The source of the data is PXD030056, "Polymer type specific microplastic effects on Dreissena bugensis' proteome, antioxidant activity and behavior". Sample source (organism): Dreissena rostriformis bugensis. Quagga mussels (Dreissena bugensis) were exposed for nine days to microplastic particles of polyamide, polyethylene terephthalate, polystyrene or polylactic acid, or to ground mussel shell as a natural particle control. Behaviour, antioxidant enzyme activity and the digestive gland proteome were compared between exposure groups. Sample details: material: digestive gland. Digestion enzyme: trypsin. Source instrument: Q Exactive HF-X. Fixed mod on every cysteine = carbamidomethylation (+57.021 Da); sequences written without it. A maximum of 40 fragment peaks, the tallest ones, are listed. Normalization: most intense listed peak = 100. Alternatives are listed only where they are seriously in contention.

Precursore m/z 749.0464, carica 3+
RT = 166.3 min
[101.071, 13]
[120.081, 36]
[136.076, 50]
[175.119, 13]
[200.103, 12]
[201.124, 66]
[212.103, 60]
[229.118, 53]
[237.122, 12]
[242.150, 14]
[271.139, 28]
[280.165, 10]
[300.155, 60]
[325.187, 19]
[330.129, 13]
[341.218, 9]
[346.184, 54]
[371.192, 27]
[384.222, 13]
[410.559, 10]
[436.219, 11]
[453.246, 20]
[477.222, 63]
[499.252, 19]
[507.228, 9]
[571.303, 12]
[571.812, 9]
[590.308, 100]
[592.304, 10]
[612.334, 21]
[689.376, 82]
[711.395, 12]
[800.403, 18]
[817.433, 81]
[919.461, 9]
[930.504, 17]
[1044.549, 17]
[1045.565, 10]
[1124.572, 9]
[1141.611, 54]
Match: DIAAQLIDDYPNVQVIMGGGR - 99%
Calculated monoisotopic mass: 2244.1209 Da
Precursor mass error: -1.6 ppm
Share of listed intensity explained: 74%
Neutral mass: 2244.117 Da
Residues the ladder does not order: D1-I2, I7-V13
Fragment assignments: 101.071: imm(Q) | 136.076: imm(Y) | 175.119: y1 | 200.103: AQ internal | 201.124: a2 | 212.103: PN internal | 229.118: b2 | 242.150: QL internal | 271.139: AAQ internal | 300.155: b3 | 341.218: QVI internal | 346.184: y4 | 371.192: b4 | 384.222: IAAQ internal | 477.222: y5 | 499.252: b5 | 590.308: y6 | 612.334: b6 | 689.376: y7 | 800.403: y8-NH3 | 817.433: y8